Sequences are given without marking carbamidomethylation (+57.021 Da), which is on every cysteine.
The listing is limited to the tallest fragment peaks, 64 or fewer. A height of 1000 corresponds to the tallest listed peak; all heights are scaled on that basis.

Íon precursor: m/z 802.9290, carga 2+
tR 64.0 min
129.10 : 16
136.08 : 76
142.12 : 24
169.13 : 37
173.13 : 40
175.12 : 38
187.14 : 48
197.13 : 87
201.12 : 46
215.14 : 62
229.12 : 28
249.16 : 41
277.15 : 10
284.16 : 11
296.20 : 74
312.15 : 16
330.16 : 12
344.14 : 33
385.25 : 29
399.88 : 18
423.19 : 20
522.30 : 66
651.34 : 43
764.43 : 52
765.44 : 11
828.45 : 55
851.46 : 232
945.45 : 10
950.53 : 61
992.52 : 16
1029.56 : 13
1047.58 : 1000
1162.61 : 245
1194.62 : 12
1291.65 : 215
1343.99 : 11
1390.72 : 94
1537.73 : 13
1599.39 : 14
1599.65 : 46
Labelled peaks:
ion	m/z
y1	175.12
y4	522.30
y5	651.34
y6	764.43
y7	851.46
y8	950.53
y9	1047.58
y10	1162.61
y11	1291.65
y12	1390.72
b2	215.14
b2-H2O	197.13
b3-H2O	296.20
a2	187.14
int TV-CO	173.13
int TV	201.12
int VE	229.12
int YI-CO	249.16
int YI	277.15
int PVS	284.16
int DPV	312.15
int TVE	330.16
int VED	344.14
imm Y	136.08
Plausible peptides:
1. LTVEDPVSLEYIAR (secure)
Precursor error: -1.4 ppm; Bonds covered: 10 of 13; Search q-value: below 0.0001; Protein: Proteasome subunit alpha type (G4LZ69); Neutral mass: 1603.843 Da

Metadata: The sample comes from Schistosoma mansoni. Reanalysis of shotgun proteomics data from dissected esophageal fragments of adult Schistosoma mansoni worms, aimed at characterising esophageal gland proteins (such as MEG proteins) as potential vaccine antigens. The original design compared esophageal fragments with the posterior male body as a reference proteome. Experimental condition: material: esophageal fragment of adult worm; time: adult, 45 days after mouse infection. Digestion protease: trypsin. These spectra were measured on Q Exactive HF.